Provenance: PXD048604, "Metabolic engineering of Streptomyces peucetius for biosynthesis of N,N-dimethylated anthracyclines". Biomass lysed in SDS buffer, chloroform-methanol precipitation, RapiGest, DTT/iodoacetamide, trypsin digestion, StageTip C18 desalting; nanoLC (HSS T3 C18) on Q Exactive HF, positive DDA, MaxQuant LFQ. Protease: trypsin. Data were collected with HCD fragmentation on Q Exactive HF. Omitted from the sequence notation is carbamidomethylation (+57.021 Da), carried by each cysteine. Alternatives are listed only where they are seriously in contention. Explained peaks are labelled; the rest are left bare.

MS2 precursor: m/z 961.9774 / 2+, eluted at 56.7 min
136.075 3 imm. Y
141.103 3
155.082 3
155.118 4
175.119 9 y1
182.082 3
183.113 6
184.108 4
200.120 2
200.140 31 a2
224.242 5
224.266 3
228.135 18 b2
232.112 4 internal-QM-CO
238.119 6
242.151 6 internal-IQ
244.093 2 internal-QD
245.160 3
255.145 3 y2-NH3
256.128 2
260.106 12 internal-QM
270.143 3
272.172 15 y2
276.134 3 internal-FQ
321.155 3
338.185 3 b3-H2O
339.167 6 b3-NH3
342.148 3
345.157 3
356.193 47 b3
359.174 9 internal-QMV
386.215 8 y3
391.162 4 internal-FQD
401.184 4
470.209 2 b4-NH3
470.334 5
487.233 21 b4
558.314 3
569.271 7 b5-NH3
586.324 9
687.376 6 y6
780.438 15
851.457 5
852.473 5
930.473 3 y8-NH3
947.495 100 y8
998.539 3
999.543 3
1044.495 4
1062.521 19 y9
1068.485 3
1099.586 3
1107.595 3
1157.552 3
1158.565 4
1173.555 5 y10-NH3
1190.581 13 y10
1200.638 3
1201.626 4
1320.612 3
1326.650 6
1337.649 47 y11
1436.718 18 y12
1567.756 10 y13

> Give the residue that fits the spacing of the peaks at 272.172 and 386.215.
The gap is 114.043, which matches asparagine (N), residue mass 114.043.

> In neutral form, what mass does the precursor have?
The m/z less the proton mass (1.00728), all multiplied by 2, is 1921.940 Da.

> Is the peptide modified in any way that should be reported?
No.

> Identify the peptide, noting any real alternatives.
NIQMVFQDPYTSLNPR
Confidence in the match: 99%

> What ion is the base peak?
Ion y8 is the peak at m/z 947.495: the last 8 residues (PYTSLNPR), charge 1+.

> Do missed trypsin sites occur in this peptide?
No missed sites.

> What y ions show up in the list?
y1, y2, y3, y6, y8, y9, y10, y11, y12 and y13.

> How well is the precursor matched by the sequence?
Referenced to the computed m/z of 961.9751, the error is +2.4 ppm.